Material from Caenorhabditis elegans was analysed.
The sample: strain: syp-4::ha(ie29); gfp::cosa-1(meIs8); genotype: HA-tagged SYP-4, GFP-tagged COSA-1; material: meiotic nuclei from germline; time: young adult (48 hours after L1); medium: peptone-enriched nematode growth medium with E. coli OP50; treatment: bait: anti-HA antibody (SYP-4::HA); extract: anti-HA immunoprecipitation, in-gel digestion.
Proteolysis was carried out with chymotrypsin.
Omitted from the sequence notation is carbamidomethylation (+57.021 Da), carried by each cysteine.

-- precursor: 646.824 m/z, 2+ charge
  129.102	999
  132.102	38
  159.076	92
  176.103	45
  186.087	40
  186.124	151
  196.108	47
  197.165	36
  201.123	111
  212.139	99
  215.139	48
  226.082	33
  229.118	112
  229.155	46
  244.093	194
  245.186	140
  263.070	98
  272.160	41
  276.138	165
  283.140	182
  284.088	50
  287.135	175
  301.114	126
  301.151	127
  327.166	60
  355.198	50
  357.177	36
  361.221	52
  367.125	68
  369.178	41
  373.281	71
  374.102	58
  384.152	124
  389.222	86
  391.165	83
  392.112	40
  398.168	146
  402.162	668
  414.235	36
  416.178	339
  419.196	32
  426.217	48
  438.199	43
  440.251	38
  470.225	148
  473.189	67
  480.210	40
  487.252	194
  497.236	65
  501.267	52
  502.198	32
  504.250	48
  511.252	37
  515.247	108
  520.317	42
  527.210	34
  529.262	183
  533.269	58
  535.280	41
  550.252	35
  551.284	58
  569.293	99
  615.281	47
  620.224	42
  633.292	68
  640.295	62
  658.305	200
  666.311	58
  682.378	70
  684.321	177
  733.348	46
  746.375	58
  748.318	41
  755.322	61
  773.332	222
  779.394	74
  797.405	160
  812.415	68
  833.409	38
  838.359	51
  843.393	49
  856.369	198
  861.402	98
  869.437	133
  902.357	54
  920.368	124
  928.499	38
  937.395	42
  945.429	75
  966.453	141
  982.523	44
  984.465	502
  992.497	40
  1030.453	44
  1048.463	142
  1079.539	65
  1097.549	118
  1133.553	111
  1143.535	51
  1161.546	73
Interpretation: DGKDLEDM[Oxidation]KIL
P(correct): 99%
Formula: C54H93N13O21S
Calculated monoisotopic mass: 1291.6330 Da
Matched intensity: 37%
Backbone bonds with an ion: 8 of 10
Protein's organism: Caenorhabditis elegans
Precursor neutral mass: 1291.633 Da
Order not shown by the fragments: D1-K3
Peak labels:
132.102 → y1
245.186 → y2
283.140 → b3-H2O
301.151 → b3
373.281 → y3
374.102 → int(EDM[Oxidation]-H2O)
389.222 → int(M[Oxidation]KI)
391.165 → int(DM[Oxidation]K)
392.112 → int(EDM[Oxidation])
398.168 → b4-H2O
414.235 → int(GKDL)
416.178 → b4
473.189 → int(DLED)
501.267 → a5
504.250 → int(DM[Oxidation]KI)
511.252 → b5-H2O
520.317 → y4
529.262 → b5
640.295 → b6-H2O
658.305 → b6
746.375 → y6-H2O
755.322 → b7-H2O
773.332 → b7
856.369 → b8-CH4SO
902.357 → b8-H2O
920.368 → b8
928.499 → y8-CH4SO
984.465 → b9-CH4SO
992.497 → y8
1030.453 → b9-H2O
1048.463 → b9
1097.549 → b10-CH4SO
1133.553 → a10
1143.535 → b10-H2O
1161.546 → b10